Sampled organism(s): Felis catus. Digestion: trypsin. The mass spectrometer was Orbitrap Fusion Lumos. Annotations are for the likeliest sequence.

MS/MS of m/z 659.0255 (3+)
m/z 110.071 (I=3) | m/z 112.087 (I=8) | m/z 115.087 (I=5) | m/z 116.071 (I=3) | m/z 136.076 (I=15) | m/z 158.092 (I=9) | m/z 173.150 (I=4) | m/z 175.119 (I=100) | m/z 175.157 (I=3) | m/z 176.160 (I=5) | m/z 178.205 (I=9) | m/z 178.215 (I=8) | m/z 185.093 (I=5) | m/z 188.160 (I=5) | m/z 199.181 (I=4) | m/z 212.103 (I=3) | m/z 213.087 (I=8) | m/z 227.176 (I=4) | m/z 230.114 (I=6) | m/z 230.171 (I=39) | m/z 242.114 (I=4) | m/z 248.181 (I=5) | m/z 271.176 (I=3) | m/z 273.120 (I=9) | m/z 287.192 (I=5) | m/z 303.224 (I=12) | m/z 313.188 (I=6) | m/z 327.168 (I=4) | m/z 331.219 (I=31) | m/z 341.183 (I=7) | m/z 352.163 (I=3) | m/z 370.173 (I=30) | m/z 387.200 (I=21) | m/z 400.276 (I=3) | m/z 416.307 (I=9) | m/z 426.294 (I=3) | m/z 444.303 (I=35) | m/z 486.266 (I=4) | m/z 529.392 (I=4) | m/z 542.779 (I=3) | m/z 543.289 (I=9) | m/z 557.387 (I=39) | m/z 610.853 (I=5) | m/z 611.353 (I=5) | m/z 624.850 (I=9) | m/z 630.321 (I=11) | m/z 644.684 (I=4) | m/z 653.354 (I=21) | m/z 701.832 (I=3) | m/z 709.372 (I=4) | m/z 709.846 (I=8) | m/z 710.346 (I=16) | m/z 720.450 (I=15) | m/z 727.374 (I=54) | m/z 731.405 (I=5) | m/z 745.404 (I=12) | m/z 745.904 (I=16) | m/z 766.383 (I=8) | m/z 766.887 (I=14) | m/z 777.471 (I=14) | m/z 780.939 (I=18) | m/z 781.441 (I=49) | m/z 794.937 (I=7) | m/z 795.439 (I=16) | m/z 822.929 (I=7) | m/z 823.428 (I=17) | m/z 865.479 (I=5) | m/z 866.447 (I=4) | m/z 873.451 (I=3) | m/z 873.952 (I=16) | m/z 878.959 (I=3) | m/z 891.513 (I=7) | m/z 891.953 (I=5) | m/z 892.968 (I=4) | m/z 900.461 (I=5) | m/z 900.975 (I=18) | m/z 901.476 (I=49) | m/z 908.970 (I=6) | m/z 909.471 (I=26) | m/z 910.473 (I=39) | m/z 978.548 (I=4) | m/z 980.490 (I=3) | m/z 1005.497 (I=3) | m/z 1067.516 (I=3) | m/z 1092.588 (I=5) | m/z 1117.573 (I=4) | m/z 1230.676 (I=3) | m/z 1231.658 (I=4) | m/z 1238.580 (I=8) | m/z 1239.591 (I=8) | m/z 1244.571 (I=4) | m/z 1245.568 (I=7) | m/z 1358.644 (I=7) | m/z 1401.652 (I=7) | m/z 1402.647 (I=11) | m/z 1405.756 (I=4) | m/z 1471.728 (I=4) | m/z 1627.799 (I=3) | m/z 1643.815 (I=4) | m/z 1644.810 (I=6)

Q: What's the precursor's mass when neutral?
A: M = (m/z − 1.00728) × 3 = 1974.055 Da.

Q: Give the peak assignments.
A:
  175.12 y1
  387.20 y3
  486.27 y4
  543.29 y5
  630.32 y6
  727.37 y7
  542.78 y10++
  709.85 y13++
  766.38 y14++
  822.93 y15++
  331.22 b1
  444.30 b2
  557.39 b3
  720.45 b4
  777.47 b5
  891.51 b6
  978.55 b7
  1092.59 b8
  624.85 b9++
  745.40 b12++
  794.94 b13++
  900.98 b15++
  158.09 y1-NH3
  273.12 y2-NH3
  370.17 y3-NH3
  710.35 y7-NH3
  866.45 y8-NH3
  980.49 y9-NH3
  1067.52 y10-NH3
  1238.58 y12-NH3
  1401.65 y13-NH3
  426.29 b2-H2O
  1230.68 b9-H2O
  1231.66 b9-NH3
  303.22 a1
  416.31 a2
  529.39 a3
  653.35 parent-NH3+++
  185.09 internal PS
  199.18 internal II-CO
  213.09 internal PD
  227.18 internal II
  242.11 internal PSG
  341.18 internal PSGV
  112.09 imm. R-NH3
  136.08 imm. Y
  230.17 intact tag
  745.90 b12++ 13C
  766.89 y14++ 13C
  1239.59 y12-NH3 13C
  1402.65 y13-NH3 13C

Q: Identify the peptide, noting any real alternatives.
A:
1. (tmt)-TIIYGNSNRPSGVPDR - 99%

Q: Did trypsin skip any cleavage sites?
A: No site was missed.

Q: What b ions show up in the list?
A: b1, b2, b3, b4, b5, b6, b7, b8, b9, b12, b13 and b15.